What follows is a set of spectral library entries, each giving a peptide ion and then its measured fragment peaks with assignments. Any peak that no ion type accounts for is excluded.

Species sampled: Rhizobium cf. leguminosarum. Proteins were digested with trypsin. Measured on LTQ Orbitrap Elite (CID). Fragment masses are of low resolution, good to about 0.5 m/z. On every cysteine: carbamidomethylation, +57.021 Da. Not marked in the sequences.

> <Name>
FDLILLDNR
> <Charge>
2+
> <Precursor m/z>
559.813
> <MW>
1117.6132
peak_mz;Intensity;ion
857.52;10;y7 iso1
856.49;18;y7
744.43;9;y6 iso1
743.42;25;y6
716.33;9;b6 iso1
715.36;23;b6
631.21;21;y5 iso1
630.27;100;y5
603.21;9;b5 iso1
602.32;30;b5
551.65;37;precursor-NH3²⁺
550.78;12;precursor-H2O²⁺
518.16;11;y4 iso1
517.12;52;y4
490.11;15;b4 iso1
489.16;41;b4
471.08;9;b4-H2O
461.16;18;a4
428.61;6;y7²⁺
405.00;6;y3 iso1
404.01;38;y3
377.08;6;b3 iso1
376.02;34;b3
288.98;12;y2
262.92;9;b2
Probability: 0.99